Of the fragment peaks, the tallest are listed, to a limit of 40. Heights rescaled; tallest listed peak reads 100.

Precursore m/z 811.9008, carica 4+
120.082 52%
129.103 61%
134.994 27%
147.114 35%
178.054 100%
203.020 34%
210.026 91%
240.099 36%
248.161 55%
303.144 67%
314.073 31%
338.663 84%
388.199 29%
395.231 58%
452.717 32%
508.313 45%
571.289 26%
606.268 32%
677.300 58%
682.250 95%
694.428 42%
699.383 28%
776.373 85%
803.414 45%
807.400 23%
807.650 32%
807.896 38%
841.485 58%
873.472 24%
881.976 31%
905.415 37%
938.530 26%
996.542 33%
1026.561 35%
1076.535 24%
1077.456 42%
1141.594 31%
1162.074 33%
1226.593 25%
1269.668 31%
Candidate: QQTQHAVEGDC[Carbamidomethyl]DIH[Oxidation]VLKQDGQFSVLFTK (confidence 0.40)
Measured neutral mass: 3243.574 Da
What each peak is:
120.082: immonium F
129.103: y1-H2O
147.114: y1
240.099: b2-NH3
248.161: y2
303.144: b5-H2O++
338.663: b6-H2O++
388.199: b7-H2O++
395.231: y3
452.717: b8-H2O++
508.313: y4
571.289: y10++
606.268: b5-NH3
677.300: b6-NH3
699.383: y12++
776.373: b7-NH3
807.400: parent-H2O++++
807.650: parent-NH3++++
807.896: parent-NH3++++ iso1
841.485: y7
873.472: y15-NH3++
881.976: y15++
905.415: b8-NH3
938.530: y16++
1026.561: y9
1077.456: b10-NH3
1141.594: y10
1162.074: y20++
1226.593: y21++
1269.668: y11

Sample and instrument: The origin of the sample is Homo sapiens. Recorded for this sample: material: conditioned medium; extract: GFP-trap immunoprecipitation after DTBP cross-linking. Digestion enzyme: trypsin. For these measurements the instrument was Q Exactive HF and fragmentation was done by HCD.